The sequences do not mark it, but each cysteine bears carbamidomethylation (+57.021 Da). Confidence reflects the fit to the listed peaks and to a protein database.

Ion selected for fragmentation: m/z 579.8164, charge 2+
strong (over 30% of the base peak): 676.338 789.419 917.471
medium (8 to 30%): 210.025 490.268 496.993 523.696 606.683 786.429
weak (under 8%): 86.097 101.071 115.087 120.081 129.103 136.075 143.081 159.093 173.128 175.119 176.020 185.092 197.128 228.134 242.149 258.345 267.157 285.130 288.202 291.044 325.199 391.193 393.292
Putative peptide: AAVQLWVSER
Conf.: very high, 99%
Elemental formula: C52H83N15O15 | Calculated mass: 1157.6193 Da | Mass error: -0.9 ppm | Bond coverage: 7 of 9 | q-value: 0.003 | Measured neutral mass: 1157.618 Da | Order not shown by the fragments: S8-E9
Labelled peaks: y(6) 789.419, y(5) 676.338, y(7) 917.471, y(4) 490.268, y(3) 391.193, b(3) 242.149, VQ internal 228.134, y(1) 175.119, imm L/I 86.097, a(2) 115.087, imm W 159.093, b(2) 143.081, imm Q 101.071

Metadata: Protease: trypsin. Instrument of acquisition: Q Exactive.